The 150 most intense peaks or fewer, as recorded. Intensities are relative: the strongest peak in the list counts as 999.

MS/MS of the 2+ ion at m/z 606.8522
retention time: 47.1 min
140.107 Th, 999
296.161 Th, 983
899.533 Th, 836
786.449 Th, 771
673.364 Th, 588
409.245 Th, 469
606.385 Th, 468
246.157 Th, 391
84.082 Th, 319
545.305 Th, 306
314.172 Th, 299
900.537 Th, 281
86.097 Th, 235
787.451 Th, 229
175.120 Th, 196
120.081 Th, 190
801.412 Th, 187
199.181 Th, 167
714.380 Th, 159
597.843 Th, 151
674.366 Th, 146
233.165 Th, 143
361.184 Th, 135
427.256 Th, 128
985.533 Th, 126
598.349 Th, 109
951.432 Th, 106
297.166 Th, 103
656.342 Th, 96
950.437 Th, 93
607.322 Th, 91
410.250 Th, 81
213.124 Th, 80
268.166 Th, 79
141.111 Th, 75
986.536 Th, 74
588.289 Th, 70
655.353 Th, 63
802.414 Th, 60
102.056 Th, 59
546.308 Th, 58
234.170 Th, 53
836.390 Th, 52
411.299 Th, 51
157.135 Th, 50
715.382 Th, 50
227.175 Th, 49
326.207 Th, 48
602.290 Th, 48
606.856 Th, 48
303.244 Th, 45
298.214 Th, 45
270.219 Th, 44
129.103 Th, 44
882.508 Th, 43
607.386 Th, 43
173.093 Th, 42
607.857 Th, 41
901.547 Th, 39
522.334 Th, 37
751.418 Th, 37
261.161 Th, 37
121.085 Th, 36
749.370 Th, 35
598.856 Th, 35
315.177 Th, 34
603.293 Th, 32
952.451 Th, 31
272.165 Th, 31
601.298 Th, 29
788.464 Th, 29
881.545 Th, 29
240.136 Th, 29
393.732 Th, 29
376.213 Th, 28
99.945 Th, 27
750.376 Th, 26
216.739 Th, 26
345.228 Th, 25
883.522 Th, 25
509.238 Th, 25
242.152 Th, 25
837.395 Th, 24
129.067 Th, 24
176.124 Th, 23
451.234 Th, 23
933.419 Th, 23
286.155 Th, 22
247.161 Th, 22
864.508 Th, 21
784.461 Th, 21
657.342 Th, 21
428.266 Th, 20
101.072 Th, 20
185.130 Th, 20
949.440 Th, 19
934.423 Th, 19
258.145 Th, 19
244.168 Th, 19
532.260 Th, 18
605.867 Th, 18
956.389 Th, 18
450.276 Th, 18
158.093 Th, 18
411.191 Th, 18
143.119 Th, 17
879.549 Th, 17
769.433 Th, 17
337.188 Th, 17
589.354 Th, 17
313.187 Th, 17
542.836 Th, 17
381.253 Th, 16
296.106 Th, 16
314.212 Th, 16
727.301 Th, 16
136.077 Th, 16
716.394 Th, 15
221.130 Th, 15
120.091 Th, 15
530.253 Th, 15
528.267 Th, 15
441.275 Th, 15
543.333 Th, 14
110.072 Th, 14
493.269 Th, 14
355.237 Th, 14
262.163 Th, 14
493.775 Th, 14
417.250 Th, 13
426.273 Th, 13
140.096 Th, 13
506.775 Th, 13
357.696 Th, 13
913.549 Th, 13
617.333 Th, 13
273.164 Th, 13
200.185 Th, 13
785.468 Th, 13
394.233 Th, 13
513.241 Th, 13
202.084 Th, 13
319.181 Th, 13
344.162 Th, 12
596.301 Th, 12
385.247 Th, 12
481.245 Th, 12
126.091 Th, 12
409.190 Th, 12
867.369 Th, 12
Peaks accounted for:
y1 +R: 175.120
y2 +A: 246.157
y3 +D: 361.184
y4 +K(prop): 545.305
y5 +Q: 673.364
y5(2+): 337.188
y6 +L: 786.449
y6(2+): 393.732
y7 +L: 899.533
b2 +EK(prop): 314.172
b3 +L: 427.256
y1-NH3: 158.093
y5-H2O: 655.353
y5-NH3: 656.342
y7-NH3: 882.508
b2-H2O: 296.161
b3-H2O: 409.245
b4-H2O: 522.334
a1: 102.056
parent-H2O(2+): 597.843
parent(2+): 606.856
LL-CO internal: 199.181
LL internal: 227.175
LQ internal: 242.152
K(prop)L-CO internal: 270.219
K(prop)L internal: 298.214
QK(prop) internal: 313.187
LLQ internal: 355.237
K(prop)LL internal: 411.299
LQK(prop) internal: 426.273
immonium L/I: 86.097
immonium Q: 101.072
y1 iso1: 176.124
LL-CO internal iso1: 200.185
y2 iso1: 247.161
b2-H2O iso1: 297.166
b2 iso1: 315.177
y6(2+) iso1: 394.233
b3-H2O iso1: 410.250
y4 iso1: 546.308
parent-H2O(2+) iso1: 598.349
parent-H2O(2+) iso2: 598.856
y5-NH3 iso1: 657.342
y5 iso1: 674.366
y6 iso1: 787.451
y7 iso1: 900.537
y7 iso2: 901.547
What it could be:
* EK(prop)LLQK(prop)DAR: 90%
Mods: propionylation on K2 and propionylation on K6
Molecular formula: C53H93N15O17
Intensity explained: 59%
Bond coverage: 7 of 8
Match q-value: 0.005
Source protein: Polymerase delta-interacting protein 3 (POLDIP3, Q9BY77)
Protein's organism: Homo sapiens
Observed mass: 1211.690 Da

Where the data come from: The sample derives from Homo sapiens. Total extracts run on SDS-PAGE; histone and SNAP-H3.3 bands excised, propionylated, trypsin digested, C8 StageTip cleaned; C18 nanoLC 50-min gradient, Q Exactive HF DDA top10. Recorded for this sample: strain: U2OS; material: cells (histone gel bands from total extract). enzyme=trypsin. Measured on Q Exactive HF (HCD).